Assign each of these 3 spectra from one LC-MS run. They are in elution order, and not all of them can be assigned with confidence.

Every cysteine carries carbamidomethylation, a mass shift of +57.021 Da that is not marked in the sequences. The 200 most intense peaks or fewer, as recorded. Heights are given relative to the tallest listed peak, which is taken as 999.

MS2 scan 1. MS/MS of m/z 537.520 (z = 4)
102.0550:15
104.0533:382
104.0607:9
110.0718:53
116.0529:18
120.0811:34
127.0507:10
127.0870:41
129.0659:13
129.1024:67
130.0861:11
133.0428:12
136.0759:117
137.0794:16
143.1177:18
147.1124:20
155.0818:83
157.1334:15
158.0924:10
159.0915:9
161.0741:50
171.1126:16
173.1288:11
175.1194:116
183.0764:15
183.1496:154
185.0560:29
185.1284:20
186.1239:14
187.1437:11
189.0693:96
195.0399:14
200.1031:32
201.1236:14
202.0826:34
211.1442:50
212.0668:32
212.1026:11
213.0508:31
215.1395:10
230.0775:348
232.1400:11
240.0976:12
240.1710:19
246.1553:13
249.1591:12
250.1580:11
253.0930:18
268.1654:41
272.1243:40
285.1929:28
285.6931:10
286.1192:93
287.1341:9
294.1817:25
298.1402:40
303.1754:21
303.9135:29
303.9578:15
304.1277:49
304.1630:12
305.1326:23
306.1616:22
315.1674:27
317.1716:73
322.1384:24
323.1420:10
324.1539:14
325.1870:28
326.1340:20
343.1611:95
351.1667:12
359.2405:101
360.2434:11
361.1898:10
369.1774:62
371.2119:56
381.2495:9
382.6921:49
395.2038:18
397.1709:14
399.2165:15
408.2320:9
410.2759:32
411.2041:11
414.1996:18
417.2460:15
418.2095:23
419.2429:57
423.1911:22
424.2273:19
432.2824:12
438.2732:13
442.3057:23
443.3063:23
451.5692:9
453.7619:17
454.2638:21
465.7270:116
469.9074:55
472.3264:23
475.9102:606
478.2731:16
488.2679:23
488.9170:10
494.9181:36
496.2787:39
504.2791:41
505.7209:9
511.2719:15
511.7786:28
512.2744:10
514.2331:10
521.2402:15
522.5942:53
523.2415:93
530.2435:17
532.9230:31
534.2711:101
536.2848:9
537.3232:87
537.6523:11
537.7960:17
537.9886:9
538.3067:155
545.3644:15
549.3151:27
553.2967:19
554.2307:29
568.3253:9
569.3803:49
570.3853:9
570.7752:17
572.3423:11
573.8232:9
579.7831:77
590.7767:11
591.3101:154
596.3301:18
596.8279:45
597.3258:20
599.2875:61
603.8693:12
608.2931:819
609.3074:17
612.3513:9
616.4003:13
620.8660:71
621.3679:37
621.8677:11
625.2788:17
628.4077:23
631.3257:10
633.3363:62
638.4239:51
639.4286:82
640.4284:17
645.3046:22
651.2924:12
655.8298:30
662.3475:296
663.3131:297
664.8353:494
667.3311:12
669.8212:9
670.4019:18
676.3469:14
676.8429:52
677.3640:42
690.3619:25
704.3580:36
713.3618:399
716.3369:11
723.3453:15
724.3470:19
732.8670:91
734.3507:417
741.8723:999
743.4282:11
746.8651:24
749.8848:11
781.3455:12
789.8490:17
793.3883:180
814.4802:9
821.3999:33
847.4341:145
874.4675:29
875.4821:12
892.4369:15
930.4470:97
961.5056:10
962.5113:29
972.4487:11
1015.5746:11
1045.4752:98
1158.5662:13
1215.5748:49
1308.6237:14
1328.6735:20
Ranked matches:
- KFFDANYDGKDYNPLLAR	tentative, 60%
Fragment matches: Imm-Y at 136.0759, y1 at 175.1194, y3 at 359.2405, y5 at 569.3803, y12-17^2 at 704.3580, Imm-F at 120.0811, y5^2 at 285.1929, y4 at 472.3264, b5 at 609.3074, b13^2 at 789.8490, Imm-Y iso1 at 137.0794, b6 at 723.3453, b4-17 at 521.2402, y2 at 246.1553, b11^2 at 651.2924, y3 iso1 at 360.2434, y11^2 at 631.3257, y1-17 at 158.0924, y5^2 iso1 at 285.6931, y8 at 961.5056, y5 iso1 at 570.3853, y10^2 at 573.8232

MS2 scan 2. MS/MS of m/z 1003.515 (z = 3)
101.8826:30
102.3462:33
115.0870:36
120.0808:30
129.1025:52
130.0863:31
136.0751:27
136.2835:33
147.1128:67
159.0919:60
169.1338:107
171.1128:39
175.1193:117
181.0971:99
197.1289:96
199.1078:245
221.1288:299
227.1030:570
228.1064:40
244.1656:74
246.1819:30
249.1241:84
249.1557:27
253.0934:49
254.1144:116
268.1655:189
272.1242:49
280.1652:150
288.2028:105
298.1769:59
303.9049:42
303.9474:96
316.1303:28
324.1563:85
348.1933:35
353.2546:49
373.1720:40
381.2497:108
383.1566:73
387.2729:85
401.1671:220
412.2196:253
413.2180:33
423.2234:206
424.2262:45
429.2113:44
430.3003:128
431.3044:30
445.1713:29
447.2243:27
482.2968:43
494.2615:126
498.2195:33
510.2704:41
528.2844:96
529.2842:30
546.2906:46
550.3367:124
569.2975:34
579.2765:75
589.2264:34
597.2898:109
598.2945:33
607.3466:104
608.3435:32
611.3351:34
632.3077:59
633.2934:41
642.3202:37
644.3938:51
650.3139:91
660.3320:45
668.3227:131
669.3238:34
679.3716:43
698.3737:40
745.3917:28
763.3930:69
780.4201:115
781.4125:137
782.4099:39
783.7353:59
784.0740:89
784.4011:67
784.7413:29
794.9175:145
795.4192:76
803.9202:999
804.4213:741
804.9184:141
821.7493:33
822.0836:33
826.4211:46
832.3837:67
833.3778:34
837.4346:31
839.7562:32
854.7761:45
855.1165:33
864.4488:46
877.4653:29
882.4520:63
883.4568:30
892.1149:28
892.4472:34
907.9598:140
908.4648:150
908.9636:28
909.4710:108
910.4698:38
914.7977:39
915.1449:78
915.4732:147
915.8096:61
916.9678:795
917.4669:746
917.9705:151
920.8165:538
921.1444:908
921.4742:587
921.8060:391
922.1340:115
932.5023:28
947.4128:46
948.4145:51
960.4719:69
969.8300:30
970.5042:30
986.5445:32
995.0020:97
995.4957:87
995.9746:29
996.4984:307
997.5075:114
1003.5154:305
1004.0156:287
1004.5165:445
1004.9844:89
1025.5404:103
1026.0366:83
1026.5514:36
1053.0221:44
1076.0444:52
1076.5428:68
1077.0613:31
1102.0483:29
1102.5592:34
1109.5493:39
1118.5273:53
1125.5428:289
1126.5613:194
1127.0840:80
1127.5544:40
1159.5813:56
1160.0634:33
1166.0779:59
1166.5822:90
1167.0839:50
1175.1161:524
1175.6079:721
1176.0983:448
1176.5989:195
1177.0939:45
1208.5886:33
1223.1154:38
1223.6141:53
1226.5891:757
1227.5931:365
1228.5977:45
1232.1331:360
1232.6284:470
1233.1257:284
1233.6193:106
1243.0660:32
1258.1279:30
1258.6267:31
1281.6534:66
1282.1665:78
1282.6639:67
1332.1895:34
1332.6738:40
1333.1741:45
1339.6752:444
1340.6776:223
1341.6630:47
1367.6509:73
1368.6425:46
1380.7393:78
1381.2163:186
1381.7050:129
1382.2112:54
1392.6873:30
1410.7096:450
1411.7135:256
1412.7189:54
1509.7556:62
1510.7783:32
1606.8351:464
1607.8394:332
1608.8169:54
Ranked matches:
- TFPTVNPTTGEVIGHVAEGDRADVDLAVK	good, 90%
Fragment matches: b18-18^2 at 916.9678, b12-18 at 1226.5891, b18-18^2 iso1 at 917.4669, y23^2 iso1 at 1175.6079, y23^2 at 1175.1161, y24^2 iso1 at 1232.6284, b13-18 at 1339.6752, b12-18 iso1 at 1227.5931, y24^2 at 1232.1331, parent^3 at 1003.5154, a2 at 221.1288, b22^2 at 1125.5428, y24^2 iso2 at 1233.1257, int. PTVN at 412.2196, b13-18 iso1 at 1340.6776, int. ADVD at 401.1671, y22^2 at 1126.5613, b18-18^2 iso2 at 917.9705, int. PTV-18 at 280.1652, y4 at 430.3003, y24^2 iso3 at 1233.6193, y20^2 at 1025.5404, b5-18 at 528.2844, y23-18^2 iso1 at 1166.5822, b2 at 249.1241, y20^2 iso1 at 1026.0366, y27^2 at 1380.7393, y21^2 iso1 at 1076.5428, y1 at 147.1128, y25^2 at 1281.6534, y23-18^2 at 1166.0779, int. PTV at 298.1769, y24-18^2 iso1 at 1223.6141, y1-18 at 129.1025, y21^2 at 1076.0444, y6 at 644.3938, y23-18^2 iso2 at 1167.0839, y13-17 at 1341.6630, b5 at 546.2906, y16^2 at 826.4211, b12-18 iso2 at 1228.5977, b6 at 660.3320, b4-18 at 429.2113, y24-18^2 at 1223.1154, b6-18 at 642.3202, y26^2 at 1332.1895, y9 at 986.5445, y1-17 at 130.0863, b5-18 iso1 at 529.2842, y4 iso1 at 431.3044, y2 at 246.1819, y28^3 at 969.8300, Imm-F at 120.0808, y18^2 at 932.5023, b4 at 447.2243

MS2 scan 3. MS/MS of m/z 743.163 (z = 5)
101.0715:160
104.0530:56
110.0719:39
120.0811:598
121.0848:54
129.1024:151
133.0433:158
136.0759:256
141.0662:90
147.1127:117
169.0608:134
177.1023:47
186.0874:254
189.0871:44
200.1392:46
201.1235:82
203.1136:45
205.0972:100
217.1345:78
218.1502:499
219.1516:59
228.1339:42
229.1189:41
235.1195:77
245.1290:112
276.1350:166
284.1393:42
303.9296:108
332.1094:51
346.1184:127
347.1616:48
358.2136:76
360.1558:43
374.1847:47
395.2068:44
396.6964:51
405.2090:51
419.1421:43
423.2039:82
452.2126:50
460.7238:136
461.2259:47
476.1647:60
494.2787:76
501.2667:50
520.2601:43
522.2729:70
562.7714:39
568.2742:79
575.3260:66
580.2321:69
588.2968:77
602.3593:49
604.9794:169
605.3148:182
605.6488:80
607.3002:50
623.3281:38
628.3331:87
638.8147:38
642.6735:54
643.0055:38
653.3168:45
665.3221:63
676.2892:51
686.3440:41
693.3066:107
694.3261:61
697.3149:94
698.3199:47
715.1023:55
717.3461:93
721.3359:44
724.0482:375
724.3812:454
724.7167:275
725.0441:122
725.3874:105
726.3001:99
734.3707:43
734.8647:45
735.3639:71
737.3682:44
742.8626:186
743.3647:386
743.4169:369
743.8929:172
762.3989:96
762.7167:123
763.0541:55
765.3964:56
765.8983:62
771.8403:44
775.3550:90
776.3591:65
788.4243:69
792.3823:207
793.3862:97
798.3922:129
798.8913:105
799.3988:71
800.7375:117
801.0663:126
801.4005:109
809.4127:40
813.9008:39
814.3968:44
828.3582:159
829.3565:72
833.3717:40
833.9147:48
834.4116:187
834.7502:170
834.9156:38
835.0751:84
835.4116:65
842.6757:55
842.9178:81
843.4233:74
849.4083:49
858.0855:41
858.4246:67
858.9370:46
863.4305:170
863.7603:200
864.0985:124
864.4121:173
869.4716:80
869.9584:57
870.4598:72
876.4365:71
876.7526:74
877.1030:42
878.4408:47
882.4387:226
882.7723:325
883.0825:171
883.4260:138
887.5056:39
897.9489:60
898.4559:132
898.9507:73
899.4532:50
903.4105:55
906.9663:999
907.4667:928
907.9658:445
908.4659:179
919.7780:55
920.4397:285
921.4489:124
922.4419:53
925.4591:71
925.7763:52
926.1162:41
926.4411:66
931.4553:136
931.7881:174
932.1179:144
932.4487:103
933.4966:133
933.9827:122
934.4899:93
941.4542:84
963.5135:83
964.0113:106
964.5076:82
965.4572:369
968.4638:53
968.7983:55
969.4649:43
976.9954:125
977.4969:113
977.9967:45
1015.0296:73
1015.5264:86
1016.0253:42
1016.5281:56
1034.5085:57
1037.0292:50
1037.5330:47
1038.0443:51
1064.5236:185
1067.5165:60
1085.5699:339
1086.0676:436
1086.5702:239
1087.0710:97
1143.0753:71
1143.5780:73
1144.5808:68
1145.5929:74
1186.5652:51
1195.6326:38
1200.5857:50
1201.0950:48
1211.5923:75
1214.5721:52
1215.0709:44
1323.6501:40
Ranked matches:
- ANCPHIVQFGSTDDPFLPWKEQQEVADRLDAK	firm, 99%
Fragment matches: y15^2 at 906.9663, y15^2 iso1 at 907.4667, Imm-F at 120.0811, y2 at 218.1502, y18^3 iso1 at 724.3812, y15^2 iso2 at 907.9658, y18^2 iso1 at 1086.0676, y18^3 at 724.0482, y18^2 at 1085.5699, y23^3 iso1 at 882.7723, b8 at 920.4397, y18^3 iso2 at 724.7167, b2 at 186.0874, y18^2 iso2 at 1086.5702, y23^3 at 882.4387, b7 at 792.3823, y22^3 iso1 at 863.7603, y21^3 at 834.4116, y15^3 iso1 at 605.3148, y15^2 iso3 at 908.4659, y24^3 iso1 at 931.7881, y22^3 at 863.4305, y21^3 iso1 at 834.7502, y15^3 at 604.9794, int. QF at 276.1350, Imm-Q at 101.0715, Imm-C(cam) at 133.0433, y1-18 at 129.1024, y24^3 iso2 at 932.1179, y24^3 at 931.4553, b8^2 at 460.7238, b2-17 at 169.0608, y15-17^2 at 898.4559, b3 at 346.1184, y20^3 iso1 at 801.0663, b8 iso1 at 921.4489, y22^3 iso2 at 864.0985, y20^3 at 800.7375, y1 at 147.1127, int. PF at 245.1290, y20^3 iso2 at 801.4005, b6 at 693.3066, y16^2 iso1 at 964.0113, y24^3 iso3 at 932.4487, int. FG at 205.0972, y18^2 iso3 at 1087.0710, b7 iso1 at 793.3862, y19^3 at 762.3989, b7-17 at 775.3550, y16^2 at 963.5135, y2-17 at 201.1235, y16^2 iso2 at 964.5076, y15^3 iso2 at 605.6488, y8-18 at 869.4716, int. PF-28 at 217.1345, int. PH at 235.1195, int. PFL at 358.2136, b21-18^2 at 1211.5923, y15-17^2 iso1 at 898.9507, y19^2 iso1 at 1143.5780, y8-17 at 870.4598, y19^2 at 1143.0753, y7 at 788.4243, b5 at 580.2321, int. PHIVQ at 575.3260, b7-17 iso1 at 776.3591, a6 at 665.3221, y13^2 iso1 at 765.8983, y15-18^2 at 897.9489, b9 at 1067.5165, y2 iso1 at 219.1516, y13^2 at 765.3964, b8-17 at 903.4105, Imm-F iso1 at 121.0848, y16^3 at 642.6735, b7^2 at 396.6964, int. TDD at 332.1094, b6-17 at 676.2892, y20^2 at 1200.5857, y15-17^2 iso2 at 899.4532, y17^2 at 1037.0292, b8-17^2 at 452.2126, y5 at 602.3593, y20^2 iso1 at 1201.0950, b6^2 at 347.1616, b8^2 iso1 at 461.2259, y17^2 iso1 at 1037.5330, int. FG-28 at 177.1023, y2-18 at 200.1392, b14^2 at 771.8403, int. ST at 189.0871, int. DPF at 360.1558, int. STDD at 419.1421, int. VQ at 228.1339, int. PW at 284.1393, int. EV at 229.1189, Imm-H at 110.0719, b10^2 at 562.7714, y8 at 887.5056, y16^3 iso1 at 643.0055

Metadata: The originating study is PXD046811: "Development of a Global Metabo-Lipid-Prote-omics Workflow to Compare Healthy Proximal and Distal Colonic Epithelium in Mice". Organism(s): Mus musculus. Sample conditions: genotype: wild type; health: healthy. Cleaved with trypsin. The instrument was Q Exactive HF-X, and the fragmentation method was HCD.